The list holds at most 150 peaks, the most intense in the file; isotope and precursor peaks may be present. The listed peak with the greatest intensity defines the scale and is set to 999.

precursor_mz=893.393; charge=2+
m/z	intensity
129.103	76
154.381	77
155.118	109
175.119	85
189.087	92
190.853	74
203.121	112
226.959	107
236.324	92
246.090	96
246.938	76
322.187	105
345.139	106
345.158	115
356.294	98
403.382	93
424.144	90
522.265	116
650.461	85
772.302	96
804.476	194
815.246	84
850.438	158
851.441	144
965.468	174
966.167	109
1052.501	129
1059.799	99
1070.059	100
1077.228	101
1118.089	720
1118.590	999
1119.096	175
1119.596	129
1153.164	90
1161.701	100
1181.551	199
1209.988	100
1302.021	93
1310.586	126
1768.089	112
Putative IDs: {"VMNMEESN[Deamidated]GSLAAEFR": "almost certain, 99%"}
Modified residues: deamidation on N8
Elemental formula: C73H116N20O28S2
Share of listed intensity explained: 24%
Bonds covered: 9 of 15
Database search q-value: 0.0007
Neutral mass: 1784.771 Da
Order not fixed by the main ion series: V1-N3, G9-A12, A13-E14
Marked peaks: y11 = 1181.55; y9 = 965.47; y8 = 850.44; y8 isotope = 851.44; y10 = 1052.50; y12 = 1310.59; y4 = 522.27; b3 = 345.16; a2 = 203.12; y2 = 322.19; y1 = 175.12

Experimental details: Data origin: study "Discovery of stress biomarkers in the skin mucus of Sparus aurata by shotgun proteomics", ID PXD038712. Source organism: Sparus aurata. Experimental condition: material: skin mucus; treatment: hypoxia. The digestion used trypsin. Instrument: Q Exactive.